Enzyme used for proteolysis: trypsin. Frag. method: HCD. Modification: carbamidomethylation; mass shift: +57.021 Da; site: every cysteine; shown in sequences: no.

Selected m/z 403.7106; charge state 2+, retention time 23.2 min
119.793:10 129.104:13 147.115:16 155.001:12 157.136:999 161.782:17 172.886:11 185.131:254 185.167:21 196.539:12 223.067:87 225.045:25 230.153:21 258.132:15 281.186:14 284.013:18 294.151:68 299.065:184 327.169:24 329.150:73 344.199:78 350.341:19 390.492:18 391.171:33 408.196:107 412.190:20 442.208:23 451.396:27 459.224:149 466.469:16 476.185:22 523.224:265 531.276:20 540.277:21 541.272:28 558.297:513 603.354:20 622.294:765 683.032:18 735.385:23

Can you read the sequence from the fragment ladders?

The 2+ precursor at m/z 403.7106 corresponds to a neutral mass of 805.407 Da.

y series, reading in from the C-terminus, initial value water plus a proton (19.018):
y1 147.115: +128.097 = K
y2 294.151: +147.036 = M(+15.99)
y3 408.196: +114.045 = N
y4 523.224: +115.028 = D
y5 622.294: +99.070 = V
y6 735.385: +113.091 = L/I
Delta (MH+ - last y): 71.03 = A

The spectrum matches AIVDNM(ox)K, whose calculated mass is 805.400 Da. Caveat: nothing in these steps tells L from I.

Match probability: 99%
Ion assignments: y1-H2O 129.10, y1 147.12, a2 157.14, b2 185.13, y2-CH4SO 230.15, y2 294.15, VDN internal 329.15, y3-CH4SO 344.20, y3-NH3 391.17, y3 408.20, y4-CH4SO 459.22, VDNM(ox) internal 476.19, y4 523.22, y5-CH4SO 558.30, y5 622.29, y6 735.39